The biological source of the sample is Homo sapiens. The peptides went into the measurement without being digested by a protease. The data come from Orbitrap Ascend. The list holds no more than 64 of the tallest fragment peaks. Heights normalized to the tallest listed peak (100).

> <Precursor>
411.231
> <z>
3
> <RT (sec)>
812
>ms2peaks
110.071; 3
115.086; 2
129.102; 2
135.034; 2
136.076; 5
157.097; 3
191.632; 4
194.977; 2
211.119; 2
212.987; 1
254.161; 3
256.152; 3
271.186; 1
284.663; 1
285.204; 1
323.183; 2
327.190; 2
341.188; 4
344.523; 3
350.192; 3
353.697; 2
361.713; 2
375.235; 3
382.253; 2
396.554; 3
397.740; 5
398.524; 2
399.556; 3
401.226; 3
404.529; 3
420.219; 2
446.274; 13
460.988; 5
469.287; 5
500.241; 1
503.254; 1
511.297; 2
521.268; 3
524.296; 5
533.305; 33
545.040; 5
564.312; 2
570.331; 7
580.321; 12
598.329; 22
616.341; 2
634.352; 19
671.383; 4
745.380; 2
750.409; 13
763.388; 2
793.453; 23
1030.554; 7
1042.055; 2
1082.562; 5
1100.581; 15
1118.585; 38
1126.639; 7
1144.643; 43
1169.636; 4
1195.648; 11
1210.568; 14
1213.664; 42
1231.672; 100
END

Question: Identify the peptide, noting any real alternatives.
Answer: SPRKETSARSL
Confidence in the match: 99%

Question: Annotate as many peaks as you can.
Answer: 375.235 -> y3; 446.274 -> y4; 533.305 -> y5; 634.352 -> y6; 763.388 -> y7; 524.296 -> y9^2; 1144.643 -> y10; 469.287 -> b4; 598.329 -> b5; 350.192 -> b6^2; 1100.581 -> b10; 616.341 -> y6-H2O; 745.380 -> y7-H2O; 1030.554 -> y9-NH3; 1126.639 -> y10-H2O; 564.312 -> y10-NH3^2; 323.183 -> b3-H2O; 580.321 -> b5-H2O; 420.219 -> b8-H2O^2; 1082.562 -> b10-H2O; 157.097 -> a2; 570.331 -> a5; 1231.672 -> parent; 382.253 -> int(PRK); 511.297 -> int(PRKE)

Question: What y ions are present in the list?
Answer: y3, y4, y5, y6, y7, y9 and y10.